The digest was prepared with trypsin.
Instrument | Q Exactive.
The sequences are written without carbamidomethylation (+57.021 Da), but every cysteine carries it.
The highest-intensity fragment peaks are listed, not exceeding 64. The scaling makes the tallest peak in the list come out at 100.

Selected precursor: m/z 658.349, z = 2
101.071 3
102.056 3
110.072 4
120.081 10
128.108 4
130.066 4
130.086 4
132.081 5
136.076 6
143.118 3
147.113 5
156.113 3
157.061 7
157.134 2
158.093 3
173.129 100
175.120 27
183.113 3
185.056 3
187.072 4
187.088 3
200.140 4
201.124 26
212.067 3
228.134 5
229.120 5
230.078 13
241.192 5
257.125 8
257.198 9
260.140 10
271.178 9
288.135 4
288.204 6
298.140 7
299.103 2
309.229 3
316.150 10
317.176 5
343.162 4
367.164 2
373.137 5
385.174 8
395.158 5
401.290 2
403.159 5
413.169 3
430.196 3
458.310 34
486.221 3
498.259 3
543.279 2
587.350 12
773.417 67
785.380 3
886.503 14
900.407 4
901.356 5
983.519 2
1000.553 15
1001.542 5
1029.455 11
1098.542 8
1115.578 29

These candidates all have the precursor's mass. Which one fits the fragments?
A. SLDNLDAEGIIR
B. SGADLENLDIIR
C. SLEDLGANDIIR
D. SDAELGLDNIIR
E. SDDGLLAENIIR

(A)
The b and y ion matches total 13 for A, 3 for B, 5 for C, 3 for D and 3 for E.

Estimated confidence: almost certain, 99%
Matched peaks:
102.056: Imm-E
158.093: y1-NH3
173.129: a2
175.120: y1
183.113: b2-H2O
187.072: DA internal
200.140: NL-CO internal
201.124: b2
228.134: NL internal
229.120: LD internal
230.078: DN internal
271.178: y2-NH3
288.204: y2
298.140: b3-H2O
316.150: b3
343.162: LDN internal
373.137: DAEG internal
401.290: y3
413.169: b4-NH3
430.196: b4
458.310: y4
543.279: b5
587.350: y5
773.417: y7
886.503: y8
983.519: y9-NH3
1000.553: y9
1098.542: y10-NH3
1115.578: y10